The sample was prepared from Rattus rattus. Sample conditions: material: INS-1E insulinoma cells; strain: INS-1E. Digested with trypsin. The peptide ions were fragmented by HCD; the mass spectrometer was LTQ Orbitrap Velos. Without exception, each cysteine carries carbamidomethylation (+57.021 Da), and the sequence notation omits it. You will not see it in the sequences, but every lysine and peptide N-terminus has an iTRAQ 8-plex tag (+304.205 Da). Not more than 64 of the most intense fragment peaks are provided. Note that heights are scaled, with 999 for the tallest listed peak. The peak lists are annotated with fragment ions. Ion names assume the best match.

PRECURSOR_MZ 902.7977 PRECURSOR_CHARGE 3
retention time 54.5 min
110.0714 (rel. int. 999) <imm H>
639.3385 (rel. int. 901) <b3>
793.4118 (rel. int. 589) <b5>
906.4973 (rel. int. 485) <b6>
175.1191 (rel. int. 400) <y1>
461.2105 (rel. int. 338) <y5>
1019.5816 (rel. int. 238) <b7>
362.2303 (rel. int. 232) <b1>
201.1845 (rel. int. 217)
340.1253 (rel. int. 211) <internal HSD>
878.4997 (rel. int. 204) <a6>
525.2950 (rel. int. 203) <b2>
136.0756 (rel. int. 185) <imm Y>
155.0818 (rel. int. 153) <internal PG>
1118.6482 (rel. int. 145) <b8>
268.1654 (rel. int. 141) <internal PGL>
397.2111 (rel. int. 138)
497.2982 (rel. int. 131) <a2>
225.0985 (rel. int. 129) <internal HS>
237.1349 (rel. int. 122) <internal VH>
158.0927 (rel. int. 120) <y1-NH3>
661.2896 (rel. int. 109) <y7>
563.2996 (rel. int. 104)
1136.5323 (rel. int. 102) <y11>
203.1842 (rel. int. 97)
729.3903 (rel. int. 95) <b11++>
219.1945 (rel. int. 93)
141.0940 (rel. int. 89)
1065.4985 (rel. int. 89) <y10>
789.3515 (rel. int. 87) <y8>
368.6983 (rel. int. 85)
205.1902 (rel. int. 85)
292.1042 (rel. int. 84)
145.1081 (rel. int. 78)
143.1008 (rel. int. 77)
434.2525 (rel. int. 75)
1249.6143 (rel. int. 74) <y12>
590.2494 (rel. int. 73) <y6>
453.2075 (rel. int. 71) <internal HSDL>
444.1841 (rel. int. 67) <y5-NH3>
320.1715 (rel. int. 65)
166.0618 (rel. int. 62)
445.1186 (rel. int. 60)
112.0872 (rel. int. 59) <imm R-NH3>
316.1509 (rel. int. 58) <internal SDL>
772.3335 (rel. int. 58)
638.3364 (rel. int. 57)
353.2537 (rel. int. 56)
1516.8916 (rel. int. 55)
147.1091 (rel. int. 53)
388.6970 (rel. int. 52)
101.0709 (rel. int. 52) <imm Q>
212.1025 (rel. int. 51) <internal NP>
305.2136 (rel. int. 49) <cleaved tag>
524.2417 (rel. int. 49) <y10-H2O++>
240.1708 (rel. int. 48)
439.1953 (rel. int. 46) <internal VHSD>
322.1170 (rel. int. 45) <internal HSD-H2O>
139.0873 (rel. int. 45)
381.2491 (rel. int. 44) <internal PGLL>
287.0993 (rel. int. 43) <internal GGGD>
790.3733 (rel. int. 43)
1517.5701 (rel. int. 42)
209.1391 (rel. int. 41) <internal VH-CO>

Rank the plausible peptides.
1) GYNPGLLVHSDLAYLQAEGGGDR [0.99]